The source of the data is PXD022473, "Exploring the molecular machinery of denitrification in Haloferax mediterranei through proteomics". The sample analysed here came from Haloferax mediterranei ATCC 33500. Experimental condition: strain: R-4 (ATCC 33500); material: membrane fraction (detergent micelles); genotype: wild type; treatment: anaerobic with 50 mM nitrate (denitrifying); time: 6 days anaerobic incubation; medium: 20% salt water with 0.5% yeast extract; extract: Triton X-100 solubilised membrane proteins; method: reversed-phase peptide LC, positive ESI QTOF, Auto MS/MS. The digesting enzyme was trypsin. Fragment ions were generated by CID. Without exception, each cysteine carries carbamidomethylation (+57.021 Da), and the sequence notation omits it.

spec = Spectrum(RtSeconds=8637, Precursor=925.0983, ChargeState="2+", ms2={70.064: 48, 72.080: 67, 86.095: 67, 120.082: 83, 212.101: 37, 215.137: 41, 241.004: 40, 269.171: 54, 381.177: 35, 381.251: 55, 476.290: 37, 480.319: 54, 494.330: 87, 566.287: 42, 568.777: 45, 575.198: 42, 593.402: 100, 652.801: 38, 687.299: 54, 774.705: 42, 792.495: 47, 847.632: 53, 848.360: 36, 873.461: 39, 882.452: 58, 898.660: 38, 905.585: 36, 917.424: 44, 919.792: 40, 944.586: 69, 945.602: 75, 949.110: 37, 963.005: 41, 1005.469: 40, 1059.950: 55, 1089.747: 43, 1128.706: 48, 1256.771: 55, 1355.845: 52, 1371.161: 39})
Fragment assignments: y8 (944.586), y10 +AL (1128.706), y12 +GA (1256.771), y13 +V (1355.845), b4 (381.251), b5 +L (494.330), b6 +V (593.402), b9 +GAA (792.495), b10 +L (905.585), internal PVALV (480.319), imm. P (70.064), imm. V (72.080), imm. L/I (86.095), imm. F (120.082)
Possible peptides:
1) LPVALVGAALPLVSLLFR [0.90]
Molecular formula: C90H153N21O20
Calculated monoisotopic mass: 1848.1601 Da
Error: +11.9 ppm
Matched intensity: 43%
Protein match: Dolichyl-phosphate-mannose-protein mannosyltransferase (HFX_1543, I3R4U0)
Location: 88-105
Taxon: Haloferax mediterranei
Measured neutral mass: 1848.182 Da